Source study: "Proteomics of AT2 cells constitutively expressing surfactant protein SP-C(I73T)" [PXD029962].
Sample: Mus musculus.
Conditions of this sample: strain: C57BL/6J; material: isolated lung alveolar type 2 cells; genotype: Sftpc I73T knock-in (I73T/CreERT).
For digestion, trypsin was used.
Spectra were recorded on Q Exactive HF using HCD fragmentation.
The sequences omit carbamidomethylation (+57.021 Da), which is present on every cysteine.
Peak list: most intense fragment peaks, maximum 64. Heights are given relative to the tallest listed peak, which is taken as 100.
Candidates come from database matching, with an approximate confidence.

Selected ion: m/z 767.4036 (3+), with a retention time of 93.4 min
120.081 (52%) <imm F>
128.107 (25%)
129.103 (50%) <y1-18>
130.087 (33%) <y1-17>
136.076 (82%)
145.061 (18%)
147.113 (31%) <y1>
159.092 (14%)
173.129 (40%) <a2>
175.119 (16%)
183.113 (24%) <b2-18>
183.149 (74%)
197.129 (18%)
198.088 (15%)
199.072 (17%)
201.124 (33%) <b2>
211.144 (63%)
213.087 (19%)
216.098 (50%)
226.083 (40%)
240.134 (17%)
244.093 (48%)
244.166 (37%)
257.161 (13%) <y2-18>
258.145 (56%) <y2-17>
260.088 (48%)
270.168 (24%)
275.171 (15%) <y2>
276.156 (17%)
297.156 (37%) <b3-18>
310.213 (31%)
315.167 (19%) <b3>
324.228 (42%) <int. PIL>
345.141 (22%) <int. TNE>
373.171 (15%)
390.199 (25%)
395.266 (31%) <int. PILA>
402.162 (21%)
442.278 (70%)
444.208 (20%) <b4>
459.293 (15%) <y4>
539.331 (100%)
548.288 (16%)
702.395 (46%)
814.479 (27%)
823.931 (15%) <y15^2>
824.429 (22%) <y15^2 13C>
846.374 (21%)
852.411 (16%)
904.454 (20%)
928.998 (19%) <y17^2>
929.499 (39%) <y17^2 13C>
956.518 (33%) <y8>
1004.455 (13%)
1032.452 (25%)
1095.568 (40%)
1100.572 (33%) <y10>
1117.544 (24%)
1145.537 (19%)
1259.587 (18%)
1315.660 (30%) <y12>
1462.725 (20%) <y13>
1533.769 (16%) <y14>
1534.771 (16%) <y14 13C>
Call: VTNEPILAFSQGSPERDALQK
Est. probability: 99%
Mods: none; Theoretical neutral mass: 2299.1808 Da; Share of listed intensity explained: 40%; Cleavages seen: 12 of 20; From protein: Delta-1-pyrroline-5-carboxylate dehydrogenase, mitochondrial (Aldh4a1, Q8CHT0); Protein's organism: Mus musculus; Residues whose order the peaks leave open: V1-T2, P5-I6, S10-Q11, G12-S13, P14-D17, A18-L19